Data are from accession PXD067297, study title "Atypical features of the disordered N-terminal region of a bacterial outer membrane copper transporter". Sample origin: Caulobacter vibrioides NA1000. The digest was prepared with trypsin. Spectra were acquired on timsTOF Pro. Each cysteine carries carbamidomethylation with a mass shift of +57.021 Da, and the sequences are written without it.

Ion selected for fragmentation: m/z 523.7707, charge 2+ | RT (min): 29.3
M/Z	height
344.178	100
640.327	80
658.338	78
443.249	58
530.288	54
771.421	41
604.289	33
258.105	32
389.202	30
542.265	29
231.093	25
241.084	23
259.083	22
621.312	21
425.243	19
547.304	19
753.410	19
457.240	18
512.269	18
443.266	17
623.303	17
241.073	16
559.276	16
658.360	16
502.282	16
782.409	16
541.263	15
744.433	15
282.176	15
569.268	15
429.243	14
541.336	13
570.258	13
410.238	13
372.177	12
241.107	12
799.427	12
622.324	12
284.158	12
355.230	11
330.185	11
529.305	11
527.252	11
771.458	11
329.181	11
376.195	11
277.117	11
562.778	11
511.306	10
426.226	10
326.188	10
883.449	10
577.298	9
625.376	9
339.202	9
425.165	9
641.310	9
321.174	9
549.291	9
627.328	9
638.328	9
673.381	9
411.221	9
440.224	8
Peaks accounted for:
389.202 y3 +LQE
604.289 y5 +SQ
231.093 b2 +TE
344.178 b3 +L
443.249 b4 +V
530.288 b5 +S
658.338 b6 +Q
771.421 b7 +L
258.105 y2-18
372.177 y3-17
799.427 y7-17
425.243 b4-18
512.269 b5-18
640.327 b6-18
641.310 b6-17
753.410 b7-18
502.282 a5
329.181 internal-SQL
457.240 internal-SQLQ
Proposed sequence: TELVSQLQE
Certainty: confident, 98%
Precursor mass error: -2.2 ppm
Matched intensity: 53%
Cleavages seen: 6 of 8
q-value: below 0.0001
Taxon: Caulobacter vibrioides
Specificity: one end was not made by the enzyme
Order taken from the database: T1-E2, Q8-E9